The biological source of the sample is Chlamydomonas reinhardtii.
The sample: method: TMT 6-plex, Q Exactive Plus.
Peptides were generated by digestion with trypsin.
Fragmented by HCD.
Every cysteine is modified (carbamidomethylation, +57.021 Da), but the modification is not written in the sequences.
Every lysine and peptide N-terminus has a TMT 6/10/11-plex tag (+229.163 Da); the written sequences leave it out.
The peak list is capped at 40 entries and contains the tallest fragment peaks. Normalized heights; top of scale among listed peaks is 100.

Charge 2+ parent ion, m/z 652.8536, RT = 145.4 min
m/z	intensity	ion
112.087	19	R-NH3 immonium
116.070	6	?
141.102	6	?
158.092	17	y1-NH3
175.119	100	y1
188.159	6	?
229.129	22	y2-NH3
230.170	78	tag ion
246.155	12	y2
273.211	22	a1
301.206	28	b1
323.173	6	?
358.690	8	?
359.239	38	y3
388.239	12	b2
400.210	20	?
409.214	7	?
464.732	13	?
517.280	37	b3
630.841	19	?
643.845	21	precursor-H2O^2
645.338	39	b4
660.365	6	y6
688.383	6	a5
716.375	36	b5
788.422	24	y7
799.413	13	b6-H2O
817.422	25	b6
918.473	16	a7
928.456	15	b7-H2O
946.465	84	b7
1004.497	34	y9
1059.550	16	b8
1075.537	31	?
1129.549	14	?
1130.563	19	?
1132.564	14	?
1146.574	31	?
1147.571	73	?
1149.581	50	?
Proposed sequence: ASEQATEIAR
Reliability: high
Molecular formula: C51[13C]4H94N15[15N]O20
Calculated mass: 1303.6935 Da
Share of listed intensity explained: 69%
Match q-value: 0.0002
From protein: EF-hand domain-containing protein (CHLRE_09g399215v5, A0A2K3DEV8)
Protein positions: 402-411
Neutral mass: 1303.693 Da